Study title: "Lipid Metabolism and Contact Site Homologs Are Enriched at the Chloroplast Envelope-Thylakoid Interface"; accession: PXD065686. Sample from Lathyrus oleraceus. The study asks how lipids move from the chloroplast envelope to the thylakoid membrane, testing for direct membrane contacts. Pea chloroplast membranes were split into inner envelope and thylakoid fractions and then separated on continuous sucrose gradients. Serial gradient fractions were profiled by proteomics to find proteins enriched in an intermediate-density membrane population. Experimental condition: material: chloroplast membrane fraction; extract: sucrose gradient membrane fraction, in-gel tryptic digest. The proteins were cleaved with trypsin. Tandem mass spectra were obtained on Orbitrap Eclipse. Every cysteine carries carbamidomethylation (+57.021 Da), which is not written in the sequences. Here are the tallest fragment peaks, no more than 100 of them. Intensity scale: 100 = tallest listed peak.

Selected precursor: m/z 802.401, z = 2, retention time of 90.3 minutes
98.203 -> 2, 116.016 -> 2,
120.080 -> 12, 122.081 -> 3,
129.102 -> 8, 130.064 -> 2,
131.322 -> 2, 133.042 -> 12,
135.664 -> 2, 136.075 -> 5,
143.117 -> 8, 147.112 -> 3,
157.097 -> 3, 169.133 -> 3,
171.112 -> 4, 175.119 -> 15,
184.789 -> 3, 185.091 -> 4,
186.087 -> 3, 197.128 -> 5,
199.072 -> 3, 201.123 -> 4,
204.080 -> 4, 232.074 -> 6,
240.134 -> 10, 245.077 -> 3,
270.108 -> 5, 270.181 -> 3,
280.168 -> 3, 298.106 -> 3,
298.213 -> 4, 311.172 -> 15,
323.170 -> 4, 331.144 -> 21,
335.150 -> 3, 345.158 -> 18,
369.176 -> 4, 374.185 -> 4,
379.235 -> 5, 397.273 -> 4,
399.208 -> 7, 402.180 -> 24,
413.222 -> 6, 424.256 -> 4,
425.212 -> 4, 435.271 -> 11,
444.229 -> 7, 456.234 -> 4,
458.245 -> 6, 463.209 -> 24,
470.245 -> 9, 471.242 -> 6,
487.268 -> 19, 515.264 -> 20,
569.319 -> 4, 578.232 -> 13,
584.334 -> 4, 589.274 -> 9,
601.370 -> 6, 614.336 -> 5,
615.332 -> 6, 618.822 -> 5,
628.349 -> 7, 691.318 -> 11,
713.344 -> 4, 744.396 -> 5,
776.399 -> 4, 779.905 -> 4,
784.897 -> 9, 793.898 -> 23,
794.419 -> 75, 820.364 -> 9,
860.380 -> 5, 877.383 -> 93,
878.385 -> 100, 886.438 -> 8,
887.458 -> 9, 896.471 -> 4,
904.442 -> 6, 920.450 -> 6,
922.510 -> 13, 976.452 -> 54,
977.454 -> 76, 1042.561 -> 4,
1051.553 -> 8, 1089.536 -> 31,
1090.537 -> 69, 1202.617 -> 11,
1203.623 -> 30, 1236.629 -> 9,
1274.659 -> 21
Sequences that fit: {"GLCALLVGELDQCR": "99%"}
Formula: C66H114N20O22S2; Matched intensity: 45%; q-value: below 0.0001; Protein: ARC6 IMS domain-containing protein (KIW84_060142, A0A9D4W021); Position in protein: 413-426; Species: Pisum sativum; Neutral mass: 1602.787 Da
Peak assignments:
- C(cam) immonium, 133.042
- a(2), 143.117
- b(2), 171.112
- y(1), 175.119
- int LVG, 270.181
- int ALL, 298.213
- b(3), 331.144
- y(2), 335.150
- int LCA, 345.158
- a(4), 374.185
- b(4), 402.180
- int LCAL, 458.245
- y(3), 463.209
- a(5), 487.268
- b(5), 515.264
- y(4), 578.232
- b(6), 628.349
- y(5), 691.318
- y(6), 820.364
- y(7), 877.383
- y(7) isotope, 878.385
- y(8), 976.452
- y(9), 1089.536
- y(10), 1202.617